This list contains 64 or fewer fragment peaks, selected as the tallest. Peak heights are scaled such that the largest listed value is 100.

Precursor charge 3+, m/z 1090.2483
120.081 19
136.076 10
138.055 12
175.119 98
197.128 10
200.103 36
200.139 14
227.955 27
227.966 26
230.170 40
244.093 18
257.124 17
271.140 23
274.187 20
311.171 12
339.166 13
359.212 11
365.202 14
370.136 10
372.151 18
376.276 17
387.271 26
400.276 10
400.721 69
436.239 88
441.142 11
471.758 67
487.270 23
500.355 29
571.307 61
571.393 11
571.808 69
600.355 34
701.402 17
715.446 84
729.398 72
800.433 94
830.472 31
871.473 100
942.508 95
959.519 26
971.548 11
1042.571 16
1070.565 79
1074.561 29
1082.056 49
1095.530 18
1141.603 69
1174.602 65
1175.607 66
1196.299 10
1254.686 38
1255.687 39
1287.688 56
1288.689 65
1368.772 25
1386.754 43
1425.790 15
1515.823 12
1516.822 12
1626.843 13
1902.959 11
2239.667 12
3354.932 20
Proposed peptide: (+229.16)-EQLEAAAQALLGSDQQVLTNEDGSALLVR
Conf.: confident
Modifications: a TMT 6/10/11-plex tag on the N-terminus
Calculated mass: 3267.7150 Da
Precursor mass error: +2.5 ppm
Share of listed intensity explained: 65%
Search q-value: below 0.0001
Order taken from the database: L11-D14, T19-N20, G23-S24
Peaks accounted for:
mz,ion
175.119,y1
200.103,AQ internal
230.170,cleaved tag
244.093,DQ internal
257.124,QQ internal
271.140,AAQ internal
274.187,y2
359.212,b1
372.151,DQQ internal
387.271,y3
487.270,b2
500.355,y4
571.393,y5
600.355,b3
701.402,a4
715.446,y7
729.398,b4
800.433,b5
830.472,y8
871.473,b6
942.508,b7
959.519,y9
1042.571,a8
1070.565,b8
1141.603,b9
1174.602,y11
1175.607,y11 13C
1254.686,b10
1255.687,b10 13C
1287.688,y12
1288.689,y12 13C
1386.754,y13
1626.843,b14

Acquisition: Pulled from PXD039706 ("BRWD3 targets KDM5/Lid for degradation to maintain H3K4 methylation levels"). Sample origin: Drosophila melanogaster. The sample: material: embryos; time: 18-24 h after egg laying; extract: anti-HA immunoprecipitation; mixed conditions: BRWD3-HA IP and Oregon-R control IP, 3 replicates each. Proteins were subjected to digestion with trypsin. Peptides were fragmented with HCD and the spectra were recorded on Orbitrap Fusion.